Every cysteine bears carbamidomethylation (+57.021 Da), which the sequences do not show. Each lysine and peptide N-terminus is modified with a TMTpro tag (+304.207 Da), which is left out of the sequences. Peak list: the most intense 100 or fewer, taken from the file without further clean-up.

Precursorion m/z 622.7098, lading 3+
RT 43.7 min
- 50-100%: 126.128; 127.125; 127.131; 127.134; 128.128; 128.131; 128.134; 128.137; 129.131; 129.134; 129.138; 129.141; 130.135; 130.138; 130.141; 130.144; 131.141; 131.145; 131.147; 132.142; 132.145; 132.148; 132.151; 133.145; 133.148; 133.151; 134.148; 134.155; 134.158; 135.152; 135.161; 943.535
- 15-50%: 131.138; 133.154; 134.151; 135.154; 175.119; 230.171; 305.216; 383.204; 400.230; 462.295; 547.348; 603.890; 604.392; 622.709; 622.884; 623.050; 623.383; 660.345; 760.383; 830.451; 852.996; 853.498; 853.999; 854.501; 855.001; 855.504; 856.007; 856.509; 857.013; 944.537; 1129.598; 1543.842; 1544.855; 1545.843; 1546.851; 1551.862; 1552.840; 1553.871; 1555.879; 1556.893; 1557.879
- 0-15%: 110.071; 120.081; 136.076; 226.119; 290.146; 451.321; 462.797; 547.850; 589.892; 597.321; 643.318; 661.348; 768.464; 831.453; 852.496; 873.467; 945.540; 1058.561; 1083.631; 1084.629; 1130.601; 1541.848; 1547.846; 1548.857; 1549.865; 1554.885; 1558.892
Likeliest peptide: KADIGLPYPQR
Match confidence: 99%
Also possible: nothing close
Mods: only the fixed ones | Chemical formula: C73[13C]14H142N18[15N]4O22 | Error: +3.0 ppm | Intensity explained: 80% | Backbone bonds with an ion: 8 of 10 | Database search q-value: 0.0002 | From protein: ZZ-type zinc finger-containing protein 3 (ZZZ3, Q8IYH5) | Stretches of unproven order: P7-Y8, P9-Q10
What each peak is:
ion	m/z
reporter ion	126.128
reporter ion	127.125
reporter ion	127.131
reporter ion	127.134
reporter ion	128.128
reporter ion	128.131
reporter ion	128.134
reporter ion	128.137
reporter ion	129.131
reporter ion	129.134
reporter ion	129.138
reporter ion	129.141
reporter ion	130.135
reporter ion	130.138
reporter ion	130.141
reporter ion	130.144
reporter ion	131.138
reporter ion	131.141
reporter ion	131.145
reporter ion	131.147
reporter ion	132.142
reporter ion	132.145
reporter ion	132.148
reporter ion	132.151
reporter ion	133.145
reporter ion	133.148
reporter ion	133.151
reporter ion	133.154
reporter ion	134.148
reporter ion	134.151
reporter ion	134.155
reporter ion	134.158
reporter ion	135.152
reporter ion	135.154
reporter ion	135.161
immonium Y	136.076
y1	175.119
tag ion	305.216
y3-17	383.204
y3	400.230
b3^2	462.295
b3^2 iso1	462.797
b5^2	547.348
b5^2 iso1	547.850
b6^2	603.890
b6^2 iso1	604.392
prec^3	622.709
prec^3 iso1	623.050
prec^3 iso2	623.383
y5-17	643.318
y5	660.345
y5 iso1	661.348
y7	830.451
y7 iso1	831.453
y8	943.535
y8 iso1	944.537
y8 iso2	945.540
y9	1058.561
y10	1129.598
y10 iso1	1130.601

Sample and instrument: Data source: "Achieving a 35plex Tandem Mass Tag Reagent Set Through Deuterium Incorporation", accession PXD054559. The material is from Homo sapiens. Proteolytic enzyme: trypsin. For these spectra the fragmentation method was HCD.